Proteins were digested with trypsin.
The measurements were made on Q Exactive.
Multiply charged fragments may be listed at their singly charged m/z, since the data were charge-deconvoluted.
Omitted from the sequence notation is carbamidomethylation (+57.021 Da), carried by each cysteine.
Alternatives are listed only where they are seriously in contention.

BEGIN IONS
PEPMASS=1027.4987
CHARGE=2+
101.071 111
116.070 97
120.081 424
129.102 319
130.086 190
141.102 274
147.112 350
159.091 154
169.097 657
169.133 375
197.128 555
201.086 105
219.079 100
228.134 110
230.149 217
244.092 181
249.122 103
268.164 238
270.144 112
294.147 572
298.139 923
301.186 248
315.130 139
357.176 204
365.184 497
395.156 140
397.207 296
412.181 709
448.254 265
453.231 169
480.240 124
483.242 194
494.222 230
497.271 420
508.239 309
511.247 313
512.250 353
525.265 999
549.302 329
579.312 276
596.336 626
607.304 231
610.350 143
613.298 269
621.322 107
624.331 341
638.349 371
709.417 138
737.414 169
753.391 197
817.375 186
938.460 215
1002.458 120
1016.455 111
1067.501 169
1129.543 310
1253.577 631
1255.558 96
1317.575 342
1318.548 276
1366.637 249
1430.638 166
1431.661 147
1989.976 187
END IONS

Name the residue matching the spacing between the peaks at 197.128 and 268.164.
The match is alanine (A): gap 71.036, residue mass 71.037.

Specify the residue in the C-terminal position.
Lysine [K].

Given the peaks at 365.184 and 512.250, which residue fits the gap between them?
A difference of 147.066 is observed; it matches phenylalanine (F), residue mass 147.068.

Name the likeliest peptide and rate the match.
VPAENLLGEEGQGFTFAM[Oxidation]K
Confidence: 99%

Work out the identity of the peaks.
147.112 y1
294.147 y2
365.184 y3
512.250 y4
613.298 y5
817.375 y7
1002.458 y9
1317.575 y12
1430.638 y13
197.128 b2
268.164 b3
397.207 b4
511.247 b5
624.331 b6
737.414 b7
129.102 y1-18
130.086 y1-17
230.149 y2-64
301.186 y3-64
448.254 y4-64
549.302 y5-64
753.391 y7-64
1253.577 y12-64
494.222 b5-17
607.304 b6-17
169.133 a2
596.336 a6
709.417 a7
298.139 int PAE
315.130 int AEN
357.176 int ENL
412.181 int PAEN
525.265 int PAENL
638.349 int PAENLL
101.071 Imm-Q
120.081 Imm-F

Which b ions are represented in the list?
b2, b3, b4, b5, b6 and b7.

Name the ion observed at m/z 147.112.
The m/z 147.112 peak is y1, meaning the last residue (K), charge 1+.

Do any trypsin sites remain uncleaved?
There are none.

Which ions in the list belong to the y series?
y1, y2, y3, y4, y5, y7, y9, y12 and y13.